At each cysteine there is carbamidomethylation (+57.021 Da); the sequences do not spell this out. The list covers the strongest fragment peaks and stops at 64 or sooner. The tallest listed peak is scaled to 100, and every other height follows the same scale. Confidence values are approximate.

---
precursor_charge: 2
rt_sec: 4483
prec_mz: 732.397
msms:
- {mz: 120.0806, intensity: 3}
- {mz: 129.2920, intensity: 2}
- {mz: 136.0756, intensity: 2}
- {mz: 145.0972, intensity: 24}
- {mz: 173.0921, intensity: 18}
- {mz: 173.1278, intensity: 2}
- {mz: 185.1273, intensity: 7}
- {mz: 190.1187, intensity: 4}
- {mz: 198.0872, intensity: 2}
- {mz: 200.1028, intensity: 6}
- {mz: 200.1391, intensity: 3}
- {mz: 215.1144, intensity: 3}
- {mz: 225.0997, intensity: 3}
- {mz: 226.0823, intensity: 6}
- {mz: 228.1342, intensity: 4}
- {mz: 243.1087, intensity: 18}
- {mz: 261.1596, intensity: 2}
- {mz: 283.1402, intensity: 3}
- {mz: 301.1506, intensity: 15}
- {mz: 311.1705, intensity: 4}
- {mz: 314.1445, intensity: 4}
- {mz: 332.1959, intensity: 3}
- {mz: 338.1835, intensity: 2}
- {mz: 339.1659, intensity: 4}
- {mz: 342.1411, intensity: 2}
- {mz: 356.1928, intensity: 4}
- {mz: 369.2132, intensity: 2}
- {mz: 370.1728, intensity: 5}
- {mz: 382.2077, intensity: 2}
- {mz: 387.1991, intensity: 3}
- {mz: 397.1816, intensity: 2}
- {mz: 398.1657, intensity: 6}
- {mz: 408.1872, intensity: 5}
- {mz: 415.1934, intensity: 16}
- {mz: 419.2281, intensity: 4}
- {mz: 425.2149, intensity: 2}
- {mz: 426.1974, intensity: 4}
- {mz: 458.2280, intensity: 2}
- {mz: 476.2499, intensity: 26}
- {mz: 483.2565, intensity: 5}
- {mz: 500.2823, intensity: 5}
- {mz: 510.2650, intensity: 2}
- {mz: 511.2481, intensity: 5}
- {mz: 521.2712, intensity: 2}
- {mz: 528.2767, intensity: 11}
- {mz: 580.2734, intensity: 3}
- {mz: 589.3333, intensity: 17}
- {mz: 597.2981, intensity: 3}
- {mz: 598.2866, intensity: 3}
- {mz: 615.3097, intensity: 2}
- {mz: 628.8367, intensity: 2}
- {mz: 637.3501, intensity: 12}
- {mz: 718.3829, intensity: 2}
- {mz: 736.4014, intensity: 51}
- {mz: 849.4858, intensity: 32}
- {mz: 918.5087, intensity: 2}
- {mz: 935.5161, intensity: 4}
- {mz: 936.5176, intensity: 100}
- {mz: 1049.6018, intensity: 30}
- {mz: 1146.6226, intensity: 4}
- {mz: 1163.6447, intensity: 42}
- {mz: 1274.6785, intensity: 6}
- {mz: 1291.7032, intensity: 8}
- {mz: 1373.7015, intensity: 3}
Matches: {"TAQNLSIFLGSFR[Label:13C(6)15N(4)]": "99%"}
Formula: C60[13C]6H104N14[15N]4O19
Explained intensity: 87%
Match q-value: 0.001
Source protein: Protein diaphanous homolog 1 (DIAPH1, O60610)
Residues: 856-868
Organism: Homo sapiens
Residues whose order the peaks leave open: T1-A2
Peaks accounted for: 120.0806 imm(F), 145.0972 a2, 173.0921 b2, 185.1273 y1, 200.1028 internal-AQ, 200.1391 internal-NL-28, 215.1144 internal-QN-28, 228.1342 internal-NL, 243.1087 internal-QN, 261.1596 internal-IF, 283.1402 b3-18, 301.1506 b3, 314.1445 internal-AQN, 332.1959 y2, 356.1928 internal-QNL, 387.1991 a4, 397.1816 b4-18, 398.1657 b4-17, 415.1934 b4, 419.2281 y3, 476.2499 y4, 500.2823 a5, 510.2650 b5-18, 511.2481 b5-17, 528.2767 b5, 589.3333 y5, 597.2981 b6-18, 598.2866 b6-17, 615.3097 b6, 637.3501 y11-18(2+), 736.4014 y6, 849.4858 y7, 918.5087 y8-18, 936.5176 y8, 1049.6018 y9, 1146.6226 y10-17, 1163.6447 y10, 1274.6785 y11-17, 1291.7032 y11

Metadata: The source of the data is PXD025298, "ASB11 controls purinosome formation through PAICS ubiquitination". The material is from Homo sapiens. Recorded for this sample: material: kidney cells; treatment: proteasome inhibitor MG132; dose: 1 mM; time: 16 hours; medium: SILAC DMEM with 10% dialyzed fetal bovine serum; extract: K-ε-GG ubiquitin remnant peptide enrichment; method: SILAC (heavy Arg10/Lys6 vs light), Orbitrap Elite; silac mix: ASB11 overexpression (heavy) vs empty vector (light). The proteins underwent trypsin digestion. Fragmentation type: HCD.